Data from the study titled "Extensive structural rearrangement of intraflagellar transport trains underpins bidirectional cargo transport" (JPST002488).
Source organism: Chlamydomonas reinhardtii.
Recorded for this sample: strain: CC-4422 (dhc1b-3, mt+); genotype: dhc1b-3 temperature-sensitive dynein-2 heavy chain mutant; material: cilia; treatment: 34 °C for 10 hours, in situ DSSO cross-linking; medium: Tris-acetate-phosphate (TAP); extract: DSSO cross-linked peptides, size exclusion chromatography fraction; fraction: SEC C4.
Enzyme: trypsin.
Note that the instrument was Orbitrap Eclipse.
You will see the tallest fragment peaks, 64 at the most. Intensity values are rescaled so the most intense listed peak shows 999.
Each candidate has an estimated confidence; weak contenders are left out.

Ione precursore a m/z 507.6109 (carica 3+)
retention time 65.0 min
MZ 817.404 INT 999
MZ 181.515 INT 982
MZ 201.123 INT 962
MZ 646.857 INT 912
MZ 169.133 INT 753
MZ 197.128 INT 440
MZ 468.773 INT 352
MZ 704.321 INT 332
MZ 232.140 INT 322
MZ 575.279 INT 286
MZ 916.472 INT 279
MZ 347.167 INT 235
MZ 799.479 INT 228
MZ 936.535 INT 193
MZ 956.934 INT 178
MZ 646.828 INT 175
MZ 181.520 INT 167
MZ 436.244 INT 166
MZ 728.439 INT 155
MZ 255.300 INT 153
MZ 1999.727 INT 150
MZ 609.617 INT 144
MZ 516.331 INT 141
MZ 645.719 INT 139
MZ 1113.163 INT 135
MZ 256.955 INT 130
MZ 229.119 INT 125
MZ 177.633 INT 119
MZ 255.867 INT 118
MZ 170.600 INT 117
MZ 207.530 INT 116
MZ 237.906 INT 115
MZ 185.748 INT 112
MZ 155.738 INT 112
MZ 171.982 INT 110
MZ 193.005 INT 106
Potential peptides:
#1 DLGEAVHAAQQLLR (90%)
Calculated mass: 1519.8107 Da; Precursor error: +0.1 ppm; Bond coverage: 4 of 13; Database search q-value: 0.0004; Protein's organism: Chlamydomonas reinhardtii; Neutral mass: 1519.811 Da; Residues the ladder does not order: D1-L2, G3-V6, A9-R14
Interpreted peaks:
mz,ion
201.123,a2
229.119,b2
468.773,y8(2+)
646.857,y12(2+)
728.439,y6
799.479,y7
936.535,y8